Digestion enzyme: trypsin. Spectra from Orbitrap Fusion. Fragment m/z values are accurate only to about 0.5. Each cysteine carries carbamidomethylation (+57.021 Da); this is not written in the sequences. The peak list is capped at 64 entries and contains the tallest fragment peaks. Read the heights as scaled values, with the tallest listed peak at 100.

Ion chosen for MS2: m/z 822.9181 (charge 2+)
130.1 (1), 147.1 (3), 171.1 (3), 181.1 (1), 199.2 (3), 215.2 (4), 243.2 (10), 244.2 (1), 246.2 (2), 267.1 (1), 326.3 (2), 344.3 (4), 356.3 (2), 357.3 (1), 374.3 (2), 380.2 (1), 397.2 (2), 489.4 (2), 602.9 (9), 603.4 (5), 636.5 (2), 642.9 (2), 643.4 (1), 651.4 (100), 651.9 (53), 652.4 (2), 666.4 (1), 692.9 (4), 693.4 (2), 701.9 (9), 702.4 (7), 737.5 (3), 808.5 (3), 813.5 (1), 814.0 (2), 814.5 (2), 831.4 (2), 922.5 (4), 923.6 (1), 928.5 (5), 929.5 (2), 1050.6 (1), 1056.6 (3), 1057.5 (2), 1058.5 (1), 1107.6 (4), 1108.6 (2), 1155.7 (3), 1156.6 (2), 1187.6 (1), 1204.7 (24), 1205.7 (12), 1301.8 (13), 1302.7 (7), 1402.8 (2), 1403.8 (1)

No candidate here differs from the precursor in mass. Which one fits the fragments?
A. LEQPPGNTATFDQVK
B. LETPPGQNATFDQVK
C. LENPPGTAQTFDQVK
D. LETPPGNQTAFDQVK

Choice B, LETPPGQNATFDQVK.

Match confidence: 99%
Ions assigned: 147.1 (y1 +K) | 246.2 (y2 +V) | 374.3 (y3 +Q) | 489.4 (y4 +D) | 737.5 (y6 +TF) | 808.5 (y7 +A) | 922.5 (y8 +N) | 1107.6 (y10 +GQ) | 1204.7 (y11 +P) | 602.9 (y11^2+) | 1301.8 (y12 +P) | 651.4 (y12^2+) | 1402.8 (y13 +T) | 701.9 (y13^2+) | 243.2 (b2 +LE) | 344.3 (b3 +T) | 692.9 (y13-H2O^2+) | 326.3 (b3-H2O) | 215.2 (a2) | 923.6 (y8 isotope) | 1108.6 (y10 isotope) | 1205.7 (y11 isotope) | 1302.7 (y12 isotope) | 1403.8 (y13 isotope)